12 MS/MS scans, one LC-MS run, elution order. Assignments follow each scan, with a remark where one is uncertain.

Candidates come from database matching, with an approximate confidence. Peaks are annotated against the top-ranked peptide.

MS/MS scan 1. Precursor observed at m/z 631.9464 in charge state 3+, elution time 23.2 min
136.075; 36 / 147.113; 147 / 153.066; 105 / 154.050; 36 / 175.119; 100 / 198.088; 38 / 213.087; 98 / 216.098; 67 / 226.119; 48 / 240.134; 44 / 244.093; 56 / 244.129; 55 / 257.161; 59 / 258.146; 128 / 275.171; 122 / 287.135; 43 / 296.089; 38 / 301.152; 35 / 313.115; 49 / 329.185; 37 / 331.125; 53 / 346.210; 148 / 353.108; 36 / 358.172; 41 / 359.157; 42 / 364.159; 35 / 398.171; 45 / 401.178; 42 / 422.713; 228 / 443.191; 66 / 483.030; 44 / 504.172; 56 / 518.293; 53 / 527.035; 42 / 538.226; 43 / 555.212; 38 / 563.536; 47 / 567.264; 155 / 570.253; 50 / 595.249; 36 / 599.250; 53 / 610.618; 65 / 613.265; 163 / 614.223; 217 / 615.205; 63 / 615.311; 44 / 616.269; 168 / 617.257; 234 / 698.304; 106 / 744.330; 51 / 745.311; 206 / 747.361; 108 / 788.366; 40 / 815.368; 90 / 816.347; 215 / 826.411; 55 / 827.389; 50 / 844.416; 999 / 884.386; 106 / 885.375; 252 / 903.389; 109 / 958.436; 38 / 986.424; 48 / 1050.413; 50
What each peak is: y1 147.113 | int(NT-H2O) 198.088 | int(PD) 213.087 | int(NT) 216.098 | int(TAA-H2O) 226.119 | int(DQ) 244.093 | int(TAA) 244.129 | y2-H2O 257.161 | y2-NH3 258.146 | y2 275.171 | int(QAS) 287.135 | int(DNT-H2O) 313.115 | y3-NH3 329.185 | int(DNT) 331.125 | y3 346.210 | int(NTAA) 358.172 | b6-H2O++ 364.159 | b3 401.178 | y8++ 422.713 | b8-H2O++ 443.191 | y5 518.293 | int(PDNTAA) 570.253 | b5-H2O 599.250 | y6-NH3 615.311 | b5 617.257 | b6 745.311 | y7 747.361 | b7 816.347 | y8-H2O 826.411 | y8-NH3 827.389 | y8 844.416 | b8-H2O 885.375 | b8 903.389 | b9-CH4SO 986.424 | b9 1050.413
Peptide call: ERN[Deamidated]TDQASM[Oxidation]PDNTAAQK, 0.85

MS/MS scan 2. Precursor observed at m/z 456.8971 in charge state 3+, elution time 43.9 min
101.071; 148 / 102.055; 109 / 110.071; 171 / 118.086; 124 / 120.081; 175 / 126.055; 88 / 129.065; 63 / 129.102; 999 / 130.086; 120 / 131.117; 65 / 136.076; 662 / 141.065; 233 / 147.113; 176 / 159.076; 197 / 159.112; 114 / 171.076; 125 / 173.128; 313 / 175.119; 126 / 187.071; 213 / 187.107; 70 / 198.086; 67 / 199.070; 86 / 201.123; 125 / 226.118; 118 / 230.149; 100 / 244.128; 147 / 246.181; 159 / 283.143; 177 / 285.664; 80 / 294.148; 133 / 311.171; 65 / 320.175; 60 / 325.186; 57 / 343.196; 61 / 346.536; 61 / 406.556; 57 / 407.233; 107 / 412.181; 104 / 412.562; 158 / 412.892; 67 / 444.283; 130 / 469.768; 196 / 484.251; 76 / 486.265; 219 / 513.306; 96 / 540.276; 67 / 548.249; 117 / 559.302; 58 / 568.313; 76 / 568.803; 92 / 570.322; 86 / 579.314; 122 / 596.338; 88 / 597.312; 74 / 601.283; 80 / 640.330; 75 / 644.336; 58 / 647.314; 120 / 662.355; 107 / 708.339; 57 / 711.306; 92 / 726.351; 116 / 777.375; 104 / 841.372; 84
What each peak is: a1 101.071 | y1 118.086 | b2-H2O 198.086 | b2-NH3 199.070 | y2 246.181 | b6-H2O++ 320.175 | b4-H2O 412.181 | y4 444.283 | y5-H3PO4 513.306 | b5-H2O 540.276 | b6-NH3 640.330
Peptide call: QSVDKVTS[Phospho]PTKV, 0.85
Protein's organism: Mus musculus

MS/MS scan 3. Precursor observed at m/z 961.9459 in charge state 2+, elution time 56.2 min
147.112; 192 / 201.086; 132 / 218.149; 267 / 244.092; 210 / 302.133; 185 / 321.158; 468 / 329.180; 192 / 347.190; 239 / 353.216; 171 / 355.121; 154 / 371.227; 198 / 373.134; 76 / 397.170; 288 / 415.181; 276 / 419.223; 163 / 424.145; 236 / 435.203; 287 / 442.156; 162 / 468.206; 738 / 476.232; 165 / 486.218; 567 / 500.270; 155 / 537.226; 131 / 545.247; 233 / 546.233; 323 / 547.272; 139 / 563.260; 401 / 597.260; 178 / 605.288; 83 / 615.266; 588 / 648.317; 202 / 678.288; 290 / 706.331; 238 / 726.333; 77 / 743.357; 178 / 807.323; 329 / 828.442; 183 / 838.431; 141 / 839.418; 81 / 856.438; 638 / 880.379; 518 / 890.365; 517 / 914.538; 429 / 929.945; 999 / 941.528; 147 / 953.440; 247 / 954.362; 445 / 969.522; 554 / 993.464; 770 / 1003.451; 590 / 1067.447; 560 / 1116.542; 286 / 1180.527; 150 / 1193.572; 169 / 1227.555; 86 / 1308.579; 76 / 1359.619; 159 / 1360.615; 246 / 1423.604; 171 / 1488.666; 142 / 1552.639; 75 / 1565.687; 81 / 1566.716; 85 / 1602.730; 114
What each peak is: y1 147.112 | int(DQ) 244.092 | y2 321.158 | b3-H2O 353.216 | int(EDQ-H2O) 355.121 | b3 371.227 | int(EDQ) 373.134 | y3 435.203 | int(EDQI) 486.218 | b4 500.270 | y4-H2O 545.247 | y4-NH3 546.233 | y4 563.260 | y5 678.288 | b6-NH3 726.333 | b6 743.357 | y6 807.323 | a7 828.442 | b7-H2O 838.431 | b7-NH3 839.418 | b7 856.438 | b14-NH3++ 880.379 | y7-CH4SO 890.365 | precursor-CH4SO++ 929.945 | a8 941.528 | precursor-NH3++ 953.440 | y7 954.362 | b8 969.522 | y8-CH4SO 1003.451 | y8 1067.447 | b9 1116.542 | y9 1180.527 | y10 1308.579 | y11-CH4SO 1359.619 | b11 1360.615 | y11 1423.604 | b12 1488.666 | y12 1552.639 | b13 1602.730
Peptide call: KLEEDQIIM[Oxidation]EDQNC[Propionamide]K, 0.75

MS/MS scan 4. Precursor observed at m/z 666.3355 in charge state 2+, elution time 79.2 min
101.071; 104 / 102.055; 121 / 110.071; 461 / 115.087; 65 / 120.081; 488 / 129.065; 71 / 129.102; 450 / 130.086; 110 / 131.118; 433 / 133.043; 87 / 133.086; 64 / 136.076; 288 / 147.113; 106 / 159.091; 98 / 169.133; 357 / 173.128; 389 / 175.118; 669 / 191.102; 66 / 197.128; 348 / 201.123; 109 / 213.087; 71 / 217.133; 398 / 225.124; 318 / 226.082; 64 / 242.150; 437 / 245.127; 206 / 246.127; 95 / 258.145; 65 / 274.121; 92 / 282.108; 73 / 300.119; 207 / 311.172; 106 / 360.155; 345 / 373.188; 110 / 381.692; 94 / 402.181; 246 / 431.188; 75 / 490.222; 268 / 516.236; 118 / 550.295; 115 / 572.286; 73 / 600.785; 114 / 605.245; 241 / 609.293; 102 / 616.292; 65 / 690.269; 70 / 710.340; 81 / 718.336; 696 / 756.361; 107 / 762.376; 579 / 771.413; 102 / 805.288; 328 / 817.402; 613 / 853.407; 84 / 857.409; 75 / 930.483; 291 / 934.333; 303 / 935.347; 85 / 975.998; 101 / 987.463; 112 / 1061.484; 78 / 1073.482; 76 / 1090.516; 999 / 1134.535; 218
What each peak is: imm Q 101.071 | imm E 102.055 | imm C(cam) 133.043 | y1 175.118 | b2-NH3 225.124 | b2 242.150 | int(C[Carbamidomethyl]LV) 373.188 | b3 402.181 | y4 490.222 | y10-H2O++ 600.785 | y5 605.245 | y6 718.336 | y7 817.402 | y8 930.483 | y9-NH3 1073.482 | y9 1090.516
Peptide call: LQC[Carbamidomethyl]LVIDEADR, 0.99
Protein's organism: Mus musculus

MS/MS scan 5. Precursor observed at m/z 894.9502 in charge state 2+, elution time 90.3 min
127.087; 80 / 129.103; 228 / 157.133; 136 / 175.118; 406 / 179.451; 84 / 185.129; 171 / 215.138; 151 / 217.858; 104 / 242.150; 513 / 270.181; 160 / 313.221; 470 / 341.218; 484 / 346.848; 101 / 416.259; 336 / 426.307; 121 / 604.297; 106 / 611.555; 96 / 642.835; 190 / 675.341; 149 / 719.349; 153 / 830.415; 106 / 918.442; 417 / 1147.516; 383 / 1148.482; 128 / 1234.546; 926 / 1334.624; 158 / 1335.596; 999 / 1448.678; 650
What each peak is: a2 157.133 | y1 175.118 | b2 185.129 | int(LT) 215.138 | b3 242.150 | int(IGV) 270.181 | a4 313.221 | b4 341.218 | y4 416.259 | y7 719.349 | y9 918.442 | y12 1147.516 | y13 1234.546 | y14 1335.596 | y15 1448.678
Peptide call: AIGVLTSGGDAQGMN[Deamidated]AAVR, 0.95

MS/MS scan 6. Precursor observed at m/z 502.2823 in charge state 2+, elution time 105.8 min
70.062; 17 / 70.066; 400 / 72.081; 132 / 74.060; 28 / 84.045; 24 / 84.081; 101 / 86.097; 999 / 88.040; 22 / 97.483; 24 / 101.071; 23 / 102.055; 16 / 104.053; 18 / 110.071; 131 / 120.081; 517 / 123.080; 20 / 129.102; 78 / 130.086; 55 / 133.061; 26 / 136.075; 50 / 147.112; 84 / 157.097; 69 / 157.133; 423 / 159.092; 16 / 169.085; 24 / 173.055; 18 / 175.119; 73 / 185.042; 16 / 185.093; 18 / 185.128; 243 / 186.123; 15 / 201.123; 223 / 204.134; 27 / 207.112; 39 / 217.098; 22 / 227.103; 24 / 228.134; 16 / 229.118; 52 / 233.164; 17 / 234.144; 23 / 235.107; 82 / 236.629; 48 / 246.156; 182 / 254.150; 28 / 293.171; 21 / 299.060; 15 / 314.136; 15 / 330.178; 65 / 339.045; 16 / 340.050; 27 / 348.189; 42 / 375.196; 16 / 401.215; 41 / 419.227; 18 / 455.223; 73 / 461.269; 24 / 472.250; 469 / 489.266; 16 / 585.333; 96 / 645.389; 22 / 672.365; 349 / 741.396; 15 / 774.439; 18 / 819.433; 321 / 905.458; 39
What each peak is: imm P 70.066 | imm E-H2O 84.045 | imm L/I 86.097 | imm E 102.055 | imm F 120.081 | a2 157.133 | y1 175.119 | b2 185.128 | int(SL) 201.123 | int(FS-CO) 207.112 | int(FS-H2O) 217.098 | int(PE) 227.103 | int(FS) 235.107 | y4++ 236.629 | y2 246.156 | y5++ 293.171 | int(LFS-H2O) 330.178 | int(LFS) 348.189 | y3 375.196 | b4-H2O 401.215 | b4 419.227 | y4-NH3 455.223 | y4 472.250 | y5 585.333 | y6 672.365 | y7 819.433
Peptide call: ALFSLPEAR, 0.99
Protein's organism: Mus musculus

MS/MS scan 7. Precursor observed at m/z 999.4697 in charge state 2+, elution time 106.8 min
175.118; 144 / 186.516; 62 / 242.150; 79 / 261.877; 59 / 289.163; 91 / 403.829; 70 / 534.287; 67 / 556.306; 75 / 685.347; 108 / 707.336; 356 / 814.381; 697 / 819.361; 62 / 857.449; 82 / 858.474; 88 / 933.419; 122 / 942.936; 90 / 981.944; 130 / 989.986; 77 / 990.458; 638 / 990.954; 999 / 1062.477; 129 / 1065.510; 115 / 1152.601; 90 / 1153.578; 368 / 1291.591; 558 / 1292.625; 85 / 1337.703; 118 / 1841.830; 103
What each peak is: y1 175.118 | b2 242.150 | y3 289.163 | b5 556.306 | b6 707.336 | y14++ 814.381 | b8 933.419 | y16++ 942.936 | precursor-H2O++ 990.458 | precursor-NH3++ 990.954 | b9 1062.477 | y9 1065.510 | y11 1291.591
Peptide call: IQEGKEPEEFWNSLGGR and a sodium ion in place of a proton (+21.982 Da), position not fixed by the fragments, 0.90
Protein's organism: Mus musculus

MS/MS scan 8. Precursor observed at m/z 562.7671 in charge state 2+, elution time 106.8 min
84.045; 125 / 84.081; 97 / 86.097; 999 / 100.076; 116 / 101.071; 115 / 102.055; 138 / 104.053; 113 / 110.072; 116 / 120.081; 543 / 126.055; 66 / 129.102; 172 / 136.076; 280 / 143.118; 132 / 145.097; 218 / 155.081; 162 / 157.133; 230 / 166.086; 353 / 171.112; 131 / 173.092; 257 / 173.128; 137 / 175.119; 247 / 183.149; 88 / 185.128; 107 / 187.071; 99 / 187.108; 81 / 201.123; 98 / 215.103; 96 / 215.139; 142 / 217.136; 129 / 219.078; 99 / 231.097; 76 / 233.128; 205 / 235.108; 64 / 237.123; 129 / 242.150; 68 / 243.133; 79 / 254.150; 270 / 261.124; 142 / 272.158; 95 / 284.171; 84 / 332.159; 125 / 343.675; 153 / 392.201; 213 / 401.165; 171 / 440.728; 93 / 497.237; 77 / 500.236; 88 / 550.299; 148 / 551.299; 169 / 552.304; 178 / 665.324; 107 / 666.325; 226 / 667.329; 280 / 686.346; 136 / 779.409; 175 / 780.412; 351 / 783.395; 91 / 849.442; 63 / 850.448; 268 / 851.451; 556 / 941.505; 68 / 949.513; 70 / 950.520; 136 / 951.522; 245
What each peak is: imm Q-NH3 84.045 | imm Q 101.071 | imm F 120.081 | imm Y 136.076 | y1 166.086 | b2 187.071 | y2 237.123 | b4 401.165 | y4 497.237 | b5 500.236
Peptide call: ADVDVQPYAF, 0.90
Protein's organism: Mus musculus

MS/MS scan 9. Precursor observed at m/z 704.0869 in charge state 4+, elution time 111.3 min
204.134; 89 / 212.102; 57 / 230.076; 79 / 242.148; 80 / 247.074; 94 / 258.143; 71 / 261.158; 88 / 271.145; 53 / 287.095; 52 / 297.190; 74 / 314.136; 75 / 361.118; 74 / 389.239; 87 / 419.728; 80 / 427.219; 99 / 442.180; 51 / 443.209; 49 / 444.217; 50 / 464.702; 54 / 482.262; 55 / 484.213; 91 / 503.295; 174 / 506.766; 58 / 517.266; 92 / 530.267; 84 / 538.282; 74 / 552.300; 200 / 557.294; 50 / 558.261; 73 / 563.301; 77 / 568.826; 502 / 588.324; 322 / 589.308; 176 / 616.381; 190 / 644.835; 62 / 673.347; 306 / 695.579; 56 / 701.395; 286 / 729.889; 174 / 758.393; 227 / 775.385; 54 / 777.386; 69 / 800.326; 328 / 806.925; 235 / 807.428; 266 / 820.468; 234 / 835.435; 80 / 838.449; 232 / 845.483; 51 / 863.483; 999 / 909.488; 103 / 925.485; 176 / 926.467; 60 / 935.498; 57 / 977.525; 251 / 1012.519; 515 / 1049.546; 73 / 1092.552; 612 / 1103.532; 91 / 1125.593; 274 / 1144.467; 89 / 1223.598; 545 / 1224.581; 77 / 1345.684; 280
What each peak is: int(GPG) 212.102 | y7++ 419.728 | b7++ 464.702 | int(RDPD) 484.213 | y9++ 506.766 | y4 517.266 | y15+++ 538.282 | y16+++ 557.294 | y10++ 563.301 | y11++ 644.835 | y12++ 673.347 | y6 701.395 | y13++ 729.889 | y14++ 758.393 | b6 800.326 | y15++ 806.925 | y15++ isotope 807.428 | y16++ 835.435 | y7 838.449 | y8 925.485 | y9 1012.519 | y10 1125.593 | b9 1144.467 | y12 1345.684
Peptide call: NW[Oxidation]RDPDQTDGPGLGYLSSHIANVER, 0.65

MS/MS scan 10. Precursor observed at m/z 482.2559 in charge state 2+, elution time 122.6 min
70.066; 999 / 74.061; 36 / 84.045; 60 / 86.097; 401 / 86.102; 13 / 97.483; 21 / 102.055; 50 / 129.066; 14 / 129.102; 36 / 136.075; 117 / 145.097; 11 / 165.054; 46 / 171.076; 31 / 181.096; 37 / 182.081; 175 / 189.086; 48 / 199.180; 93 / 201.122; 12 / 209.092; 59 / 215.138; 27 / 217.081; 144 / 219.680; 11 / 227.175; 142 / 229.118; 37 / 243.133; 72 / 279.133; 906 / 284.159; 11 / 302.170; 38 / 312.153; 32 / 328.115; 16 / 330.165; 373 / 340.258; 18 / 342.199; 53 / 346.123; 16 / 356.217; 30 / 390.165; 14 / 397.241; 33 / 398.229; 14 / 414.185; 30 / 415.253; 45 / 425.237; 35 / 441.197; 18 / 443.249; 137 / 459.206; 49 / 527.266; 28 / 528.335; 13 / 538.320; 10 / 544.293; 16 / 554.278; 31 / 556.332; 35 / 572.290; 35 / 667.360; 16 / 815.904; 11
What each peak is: imm P 70.066 | a1 74.061 | imm E-H2O 84.045 | imm L/I 86.097 | imm E 102.055 | imm Y 136.075 | y1 182.081 | a2 189.086 | int(LL-CO) 199.180 | int(DL-CO) 201.122 | int(LE-CO) 215.138 | b2 217.081 | int(LL) 227.175 | int(DL) 229.118 | int(LE) 243.133 | y2 279.133 | a3 302.170 | b3-H2O 312.153 | b3 330.165 | int(LLL) 340.258 | int(DLL) 342.199 | int(LLE) 356.217 | y3-H2O 390.165 | a4 415.253 | b4-H2O 425.237 | b4 443.249 | a5 528.335 | b5-H2O 538.320 | b5 556.332 | b6-H2O 667.360
Peptide call: TDLLLEPY, 0.99
Protein's organism: Mus musculus

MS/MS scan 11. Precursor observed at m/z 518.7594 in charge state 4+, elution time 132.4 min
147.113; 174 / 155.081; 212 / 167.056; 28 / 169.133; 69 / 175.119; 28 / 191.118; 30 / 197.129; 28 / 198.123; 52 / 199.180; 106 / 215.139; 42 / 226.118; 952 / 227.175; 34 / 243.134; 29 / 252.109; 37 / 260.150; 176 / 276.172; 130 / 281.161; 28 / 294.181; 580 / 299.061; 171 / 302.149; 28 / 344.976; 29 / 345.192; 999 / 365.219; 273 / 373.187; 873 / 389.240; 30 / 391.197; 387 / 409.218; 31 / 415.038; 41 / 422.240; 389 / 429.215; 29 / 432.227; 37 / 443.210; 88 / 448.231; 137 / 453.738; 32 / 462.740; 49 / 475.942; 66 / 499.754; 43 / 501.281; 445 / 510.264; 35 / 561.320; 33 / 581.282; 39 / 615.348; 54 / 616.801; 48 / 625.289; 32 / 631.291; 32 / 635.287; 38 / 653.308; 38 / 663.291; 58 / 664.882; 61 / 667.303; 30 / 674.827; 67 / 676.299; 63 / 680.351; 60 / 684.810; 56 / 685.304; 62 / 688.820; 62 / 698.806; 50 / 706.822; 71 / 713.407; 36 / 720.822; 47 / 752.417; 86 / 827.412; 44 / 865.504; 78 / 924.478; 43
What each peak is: y1 147.113 | a2 199.180 | int(PGA) 226.118 | b2 227.175 | y5++ 260.150 | y2-H2O 276.172 | y2 294.181 | y3 365.219 | int(PGAF) 373.187 | y4 422.240 | y6-NH3 615.348 | y13++ 667.303
Peptide call: IIGLDQVAGM[Oxidation]SETALPGAFK plus a potassium ion in place of a proton (+37.956 Da), site not determined, 0.40

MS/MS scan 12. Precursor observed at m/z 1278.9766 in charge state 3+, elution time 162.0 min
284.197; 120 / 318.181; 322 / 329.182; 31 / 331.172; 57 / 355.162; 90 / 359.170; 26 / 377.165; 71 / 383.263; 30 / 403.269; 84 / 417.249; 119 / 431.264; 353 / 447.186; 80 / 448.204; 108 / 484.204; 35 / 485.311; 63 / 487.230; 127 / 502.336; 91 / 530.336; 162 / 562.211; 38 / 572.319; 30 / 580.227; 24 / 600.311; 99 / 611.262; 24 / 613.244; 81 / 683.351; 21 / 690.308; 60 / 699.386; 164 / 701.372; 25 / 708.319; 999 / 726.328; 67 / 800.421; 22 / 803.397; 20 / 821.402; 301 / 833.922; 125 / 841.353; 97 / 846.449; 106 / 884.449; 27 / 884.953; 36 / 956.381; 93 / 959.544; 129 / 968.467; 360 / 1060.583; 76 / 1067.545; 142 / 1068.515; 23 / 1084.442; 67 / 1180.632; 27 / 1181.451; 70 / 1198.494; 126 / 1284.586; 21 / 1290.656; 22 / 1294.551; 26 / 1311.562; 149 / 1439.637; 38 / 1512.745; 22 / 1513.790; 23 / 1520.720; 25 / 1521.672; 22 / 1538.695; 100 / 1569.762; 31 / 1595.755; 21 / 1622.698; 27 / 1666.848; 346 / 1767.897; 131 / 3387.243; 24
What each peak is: int(VAL) 284.197 | b3 318.181 | int(QVT) 329.182 | int(PQE) 355.162 | int(PGGF) 359.170 | y3 377.165 | int(VALV) 383.263 | a4 403.269 | b4 431.264 | int(PYAD) 447.186 | y4 448.204 | int(PQEE) 484.204 | int(PGGFQ) 487.230 | a5 502.336 | b5 530.336 | int(PYADD) 562.211 | int(PGGFQL) 600.311 | y5 611.262 | int(PQEEE) 613.244 | y6-H2O 690.308 | y6 708.319 | int(PQEEEL) 726.328 | y7-H2O 803.397 | y7 821.402 | y15++ 833.922 | y16++ 884.449 | y16++ isotope 884.953 | y8 968.467 | y9 1067.545 | y10 1180.632 | y13 1512.745 | b14-H2O 1595.755 | y15 1666.848 | y16 1767.897
Peptide call: FVALVPQEEELDDQNIQVTPGGFQLVFLPYADDK, 0.90
Protein's organism: Mus musculus

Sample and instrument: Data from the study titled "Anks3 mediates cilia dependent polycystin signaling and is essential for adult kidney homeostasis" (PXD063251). The sample derives from Mus musculus. The peptides result from digestion with trypsin. Mass spectrometer: Q Exactive Plus.